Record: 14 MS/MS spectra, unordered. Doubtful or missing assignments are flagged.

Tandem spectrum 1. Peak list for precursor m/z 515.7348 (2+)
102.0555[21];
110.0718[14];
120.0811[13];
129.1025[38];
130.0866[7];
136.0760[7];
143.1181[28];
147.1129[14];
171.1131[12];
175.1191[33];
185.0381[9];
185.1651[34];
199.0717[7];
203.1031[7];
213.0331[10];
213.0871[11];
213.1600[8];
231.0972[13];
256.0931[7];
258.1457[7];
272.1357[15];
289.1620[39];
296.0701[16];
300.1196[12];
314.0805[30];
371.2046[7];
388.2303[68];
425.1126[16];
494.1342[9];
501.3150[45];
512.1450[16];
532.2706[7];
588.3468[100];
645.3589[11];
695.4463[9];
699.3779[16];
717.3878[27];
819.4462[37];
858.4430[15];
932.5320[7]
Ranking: unknown

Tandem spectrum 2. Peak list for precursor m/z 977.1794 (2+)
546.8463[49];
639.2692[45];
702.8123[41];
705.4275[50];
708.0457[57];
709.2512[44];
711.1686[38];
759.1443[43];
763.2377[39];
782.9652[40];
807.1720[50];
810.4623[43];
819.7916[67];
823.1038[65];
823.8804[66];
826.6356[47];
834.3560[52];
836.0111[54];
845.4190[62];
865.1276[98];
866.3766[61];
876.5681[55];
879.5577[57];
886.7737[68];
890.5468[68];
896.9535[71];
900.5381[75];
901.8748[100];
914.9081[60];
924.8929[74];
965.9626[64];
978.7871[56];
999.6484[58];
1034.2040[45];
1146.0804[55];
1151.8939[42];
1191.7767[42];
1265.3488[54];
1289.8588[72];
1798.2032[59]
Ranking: unidentified

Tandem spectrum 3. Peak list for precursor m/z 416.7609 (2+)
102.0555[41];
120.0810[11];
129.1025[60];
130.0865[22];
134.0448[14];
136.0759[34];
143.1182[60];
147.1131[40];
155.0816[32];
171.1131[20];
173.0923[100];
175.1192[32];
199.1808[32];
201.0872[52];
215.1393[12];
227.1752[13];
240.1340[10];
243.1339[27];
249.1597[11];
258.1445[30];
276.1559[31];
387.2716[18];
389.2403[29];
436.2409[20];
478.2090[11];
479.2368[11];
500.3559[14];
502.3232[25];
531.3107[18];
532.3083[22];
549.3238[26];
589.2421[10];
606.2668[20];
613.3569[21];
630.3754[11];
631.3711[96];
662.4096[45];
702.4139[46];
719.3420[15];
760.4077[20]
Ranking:
#1 AVILSTTK (fairly high, 85%)
Modifications: none
Taxon: Trypanosoma brucei
Annotation:
102.0555[41] (n/a);
120.0810[11] (n/a);
129.1025[60] (y1-H2O);
130.0865[22] (y1-NH3);
134.0448[14] (n/a);
136.0759[34] (n/a);
143.1182[60] (a2);
147.1131[40] (y1);
155.0816[32] (n/a);
171.1131[20] (b2);
173.0923[100] (n/a);
175.1192[32] (n/a);
199.1808[32] (n/a);
201.0872[52] (n/a);
215.1393[12] (n/a);
227.1752[13] (n/a);
240.1340[10] (n/a);
243.1339[27] (n/a);
249.1597[11] (n/a);
258.1445[30] (n/a);
276.1559[31] (n/a);
387.2716[18] (n/a);
389.2403[29] (n/a);
436.2409[20] (y4);
478.2090[11] (n/a);
479.2368[11] (n/a);
500.3559[14] (n/a);
502.3232[25] (n/a);
531.3107[18] (y5-H2O);
532.3083[22] (n/a);
549.3238[26] (y5);
589.2421[10] (n/a);
606.2668[20] (n/a);
613.3569[21] (n/a);
630.3754[11] (n/a);
631.3711[96] (n/a);
662.4096[45] (y6);
702.4139[46] (n/a);
719.3420[15] (n/a);
760.4077[20] (n/a)

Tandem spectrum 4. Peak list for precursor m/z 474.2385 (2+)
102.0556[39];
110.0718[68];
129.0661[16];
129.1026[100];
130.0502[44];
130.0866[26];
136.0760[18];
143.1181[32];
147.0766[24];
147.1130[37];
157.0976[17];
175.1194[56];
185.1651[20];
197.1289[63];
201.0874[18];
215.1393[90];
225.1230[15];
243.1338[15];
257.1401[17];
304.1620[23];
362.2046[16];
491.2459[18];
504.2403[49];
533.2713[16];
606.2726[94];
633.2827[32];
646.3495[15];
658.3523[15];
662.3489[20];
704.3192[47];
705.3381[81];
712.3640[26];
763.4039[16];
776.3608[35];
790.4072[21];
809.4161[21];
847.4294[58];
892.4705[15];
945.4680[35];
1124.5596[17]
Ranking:
#1 EIVDENTK (fairly high, 95%)
Modifications: none
Taxon: Trypanosoma brucei
Annotation:
102.0556[39] (a1);
110.0718[68] (n/a);
129.0661[16] (n/a);
129.1026[100] (y1-H2O);
130.0502[44] (n/a);
130.0866[26] (y1-NH3);
136.0760[18] (n/a);
143.1181[32] (n/a);
147.0766[24] (n/a);
147.1130[37] (y1);
157.0976[17] (n/a);
175.1194[56] (n/a);
185.1651[20] (n/a);
197.1289[63] (n/a);
201.0874[18] (n/a);
215.1393[90] (a2);
225.1230[15] (b2-H2O);
243.1338[15] (b2);
257.1401[17] (n/a);
304.1620[23] (n/a);
362.2046[16] (y3);
491.2459[18] (y4);
504.2403[49] (n/a);
533.2713[16] (n/a);
606.2726[94] (y5);
633.2827[32] (n/a);
646.3495[15] (n/a);
658.3523[15] (n/a);
662.3489[20] (n/a);
704.3192[47] (n/a);
705.3381[81] (y6);
712.3640[26] (n/a);
763.4039[16] (n/a);
776.3608[35] (n/a);
790.4072[21] (n/a);
809.4161[21] (n/a);
847.4294[58] (n/a);
892.4705[15] (n/a);
945.4680[35] (n/a);
1124.5596[17] (n/a)

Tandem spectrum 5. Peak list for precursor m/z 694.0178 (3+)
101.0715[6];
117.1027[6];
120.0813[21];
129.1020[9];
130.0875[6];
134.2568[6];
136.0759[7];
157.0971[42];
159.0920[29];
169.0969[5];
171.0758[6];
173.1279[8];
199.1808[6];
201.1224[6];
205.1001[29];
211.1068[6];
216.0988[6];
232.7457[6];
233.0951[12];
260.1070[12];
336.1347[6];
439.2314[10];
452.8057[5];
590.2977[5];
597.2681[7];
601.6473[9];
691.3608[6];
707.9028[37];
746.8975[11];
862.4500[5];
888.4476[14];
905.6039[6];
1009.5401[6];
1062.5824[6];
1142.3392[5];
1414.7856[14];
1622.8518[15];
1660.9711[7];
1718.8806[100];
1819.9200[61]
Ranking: no peptide assigned

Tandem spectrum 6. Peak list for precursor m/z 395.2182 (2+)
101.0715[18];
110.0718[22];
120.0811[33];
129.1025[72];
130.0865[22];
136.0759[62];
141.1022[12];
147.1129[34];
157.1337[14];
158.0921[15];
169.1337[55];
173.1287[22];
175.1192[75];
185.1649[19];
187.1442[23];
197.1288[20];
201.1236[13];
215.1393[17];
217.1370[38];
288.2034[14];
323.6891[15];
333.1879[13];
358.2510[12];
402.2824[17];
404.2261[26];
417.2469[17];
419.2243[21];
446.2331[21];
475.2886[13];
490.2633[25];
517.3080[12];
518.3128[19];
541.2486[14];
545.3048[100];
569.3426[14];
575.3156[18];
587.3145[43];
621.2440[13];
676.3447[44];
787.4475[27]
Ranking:
#1 LMVAAER (fairly high, 85%)
Modifications: none
Taxon: Trypanosoma brucei
Annotation:
101.0715[18] (n/a);
110.0718[22] (n/a);
120.0811[33] (n/a);
129.1025[72] (n/a);
130.0865[22] (n/a);
136.0759[62] (n/a);
141.1022[12] (n/a);
147.1129[34] (n/a);
157.1337[14] (n/a);
158.0921[15] (y1-NH3);
169.1337[55] (n/a);
173.1287[22] (n/a);
175.1192[75] (y1);
185.1649[19] (n/a);
187.1442[23] (n/a);
197.1288[20] (n/a);
201.1236[13] (n/a);
215.1393[17] (n/a);
217.1370[38] (a2);
288.2034[14] (n/a);
323.6891[15] (n/a);
333.1879[13] (n/a);
358.2510[12] (n/a);
402.2824[17] (n/a);
404.2261[26] (n/a);
417.2469[17] (n/a);
419.2243[21] (n/a);
446.2331[21] (y4);
475.2886[13] (n/a);
490.2633[25] (n/a);
517.3080[12] (n/a);
518.3128[19] (n/a);
541.2486[14] (n/a);
545.3048[100] (y5);
569.3426[14] (n/a);
575.3156[18] (n/a);
587.3145[43] (n/a);
621.2440[13] (n/a);
676.3447[44] (y6);
787.4475[27] (n/a)

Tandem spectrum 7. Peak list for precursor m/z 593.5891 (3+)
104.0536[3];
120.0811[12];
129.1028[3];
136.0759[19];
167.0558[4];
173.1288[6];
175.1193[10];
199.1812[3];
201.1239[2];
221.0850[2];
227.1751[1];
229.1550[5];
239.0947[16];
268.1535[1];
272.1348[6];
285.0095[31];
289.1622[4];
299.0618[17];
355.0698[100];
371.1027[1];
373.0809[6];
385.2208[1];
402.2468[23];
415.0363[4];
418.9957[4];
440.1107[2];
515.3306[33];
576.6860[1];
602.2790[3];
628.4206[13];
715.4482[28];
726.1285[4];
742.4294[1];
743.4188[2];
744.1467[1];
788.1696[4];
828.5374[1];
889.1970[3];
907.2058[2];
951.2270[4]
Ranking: none found

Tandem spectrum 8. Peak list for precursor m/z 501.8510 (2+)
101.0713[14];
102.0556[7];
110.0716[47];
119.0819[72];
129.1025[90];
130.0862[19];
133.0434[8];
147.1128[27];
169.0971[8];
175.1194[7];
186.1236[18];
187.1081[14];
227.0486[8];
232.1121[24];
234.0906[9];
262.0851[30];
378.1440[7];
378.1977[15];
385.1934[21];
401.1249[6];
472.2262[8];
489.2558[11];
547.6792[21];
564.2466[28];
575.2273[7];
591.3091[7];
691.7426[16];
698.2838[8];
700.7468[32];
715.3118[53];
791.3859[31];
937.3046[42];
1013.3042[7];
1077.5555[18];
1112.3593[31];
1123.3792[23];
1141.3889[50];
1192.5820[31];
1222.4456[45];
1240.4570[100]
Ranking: unknown

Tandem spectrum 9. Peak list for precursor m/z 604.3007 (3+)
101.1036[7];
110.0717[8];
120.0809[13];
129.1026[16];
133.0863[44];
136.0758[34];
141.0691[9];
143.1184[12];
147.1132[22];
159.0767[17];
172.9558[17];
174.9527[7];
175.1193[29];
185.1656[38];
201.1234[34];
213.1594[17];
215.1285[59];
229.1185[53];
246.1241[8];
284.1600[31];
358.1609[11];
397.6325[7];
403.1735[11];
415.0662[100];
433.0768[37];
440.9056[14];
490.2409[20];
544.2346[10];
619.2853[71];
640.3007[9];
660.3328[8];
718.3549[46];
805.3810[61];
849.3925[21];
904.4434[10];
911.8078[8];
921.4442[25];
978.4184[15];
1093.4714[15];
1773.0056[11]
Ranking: none found

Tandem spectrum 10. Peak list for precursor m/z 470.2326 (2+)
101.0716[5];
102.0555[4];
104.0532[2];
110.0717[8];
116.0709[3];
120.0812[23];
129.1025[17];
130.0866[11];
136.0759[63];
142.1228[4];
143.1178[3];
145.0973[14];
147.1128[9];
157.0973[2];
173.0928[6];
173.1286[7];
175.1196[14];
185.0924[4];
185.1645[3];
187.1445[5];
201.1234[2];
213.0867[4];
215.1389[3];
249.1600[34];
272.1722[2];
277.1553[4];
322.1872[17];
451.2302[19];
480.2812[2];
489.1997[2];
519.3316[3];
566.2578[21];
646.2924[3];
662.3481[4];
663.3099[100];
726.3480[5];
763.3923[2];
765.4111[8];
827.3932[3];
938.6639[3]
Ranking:
#1 LYPDEFR (fairly high, 90%)
Modifications: none
Annotation:
101.0716[5] (n/a);
102.0555[4] (imm(E));
104.0532[2] (n/a);
110.0717[8] (n/a);
116.0709[3] (n/a);
120.0812[23] (imm(F));
129.1025[17] (n/a);
130.0866[11] (n/a);
136.0759[63] (imm(Y));
142.1228[4] (n/a);
143.1178[3] (n/a);
145.0973[14] (n/a);
147.1128[9] (n/a);
157.0973[2] (n/a);
173.0928[6] (n/a);
173.1286[7] (n/a);
175.1196[14] (y1);
185.0924[4] (int PD-CO);
185.1645[3] (n/a);
187.1445[5] (n/a);
201.1234[2] (n/a);
213.0867[4] (int PD);
215.1389[3] (n/a);
249.1600[34] (a2);
272.1722[2] (n/a);
277.1553[4] (b2);
322.1872[17] (y2);
451.2302[19] (y3);
480.2812[2] (n/a);
489.1997[2] (int PDEF);
519.3316[3] (n/a);
566.2578[21] (y4);
646.2924[3] (n/a);
662.3481[4] (n/a);
663.3099[100] (y5);
726.3480[5] (n/a);
763.3923[2] (n/a);
765.4111[8] (n/a);
827.3932[3] (n/a);
938.6639[3] (n/a)

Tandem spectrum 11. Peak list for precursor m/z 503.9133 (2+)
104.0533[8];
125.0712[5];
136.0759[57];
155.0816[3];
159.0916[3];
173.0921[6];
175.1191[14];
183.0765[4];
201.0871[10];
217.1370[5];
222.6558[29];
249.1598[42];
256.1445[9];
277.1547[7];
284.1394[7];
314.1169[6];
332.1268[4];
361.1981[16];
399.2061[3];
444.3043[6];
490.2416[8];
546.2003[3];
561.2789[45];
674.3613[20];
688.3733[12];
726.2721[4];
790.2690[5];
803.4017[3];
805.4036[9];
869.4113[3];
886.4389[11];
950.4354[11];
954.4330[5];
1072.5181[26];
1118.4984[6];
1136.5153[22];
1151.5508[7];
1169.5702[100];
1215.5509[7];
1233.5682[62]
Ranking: unidentified

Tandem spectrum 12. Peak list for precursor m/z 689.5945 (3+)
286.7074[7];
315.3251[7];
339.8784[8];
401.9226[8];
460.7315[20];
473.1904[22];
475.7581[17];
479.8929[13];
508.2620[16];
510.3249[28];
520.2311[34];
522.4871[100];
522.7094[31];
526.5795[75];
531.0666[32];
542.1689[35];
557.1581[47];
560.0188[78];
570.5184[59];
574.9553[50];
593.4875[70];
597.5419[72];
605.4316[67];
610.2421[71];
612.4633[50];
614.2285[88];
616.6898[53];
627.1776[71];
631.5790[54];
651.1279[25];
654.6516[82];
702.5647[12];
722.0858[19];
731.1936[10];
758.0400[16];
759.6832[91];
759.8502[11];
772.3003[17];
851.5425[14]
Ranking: unassigned

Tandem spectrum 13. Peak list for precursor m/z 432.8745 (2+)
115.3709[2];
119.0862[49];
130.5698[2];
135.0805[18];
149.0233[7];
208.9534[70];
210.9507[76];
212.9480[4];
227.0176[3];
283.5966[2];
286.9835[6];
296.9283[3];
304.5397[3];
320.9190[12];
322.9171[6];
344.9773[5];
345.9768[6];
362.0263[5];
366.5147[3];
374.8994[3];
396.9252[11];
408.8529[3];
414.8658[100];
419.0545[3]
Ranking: no confident match

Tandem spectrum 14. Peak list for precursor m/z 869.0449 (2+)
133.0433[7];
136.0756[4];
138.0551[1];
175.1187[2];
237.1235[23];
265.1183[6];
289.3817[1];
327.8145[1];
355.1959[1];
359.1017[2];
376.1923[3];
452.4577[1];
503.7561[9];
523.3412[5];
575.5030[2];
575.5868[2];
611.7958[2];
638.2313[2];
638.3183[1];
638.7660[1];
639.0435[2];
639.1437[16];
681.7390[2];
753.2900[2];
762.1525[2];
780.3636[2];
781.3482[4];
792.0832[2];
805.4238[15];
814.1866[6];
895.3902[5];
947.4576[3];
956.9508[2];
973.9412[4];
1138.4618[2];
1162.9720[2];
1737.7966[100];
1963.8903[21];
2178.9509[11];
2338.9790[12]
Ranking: unassigned

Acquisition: The origin of the sample is Trypanosoma brucei. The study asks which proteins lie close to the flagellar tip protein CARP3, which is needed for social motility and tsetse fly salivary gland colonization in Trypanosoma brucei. Cleavage enzyme: trypsin. Data acquired on Q Exactive. The peak lists were processed by MaxQuant, which moves fragments of known charge to their 1+ m/z.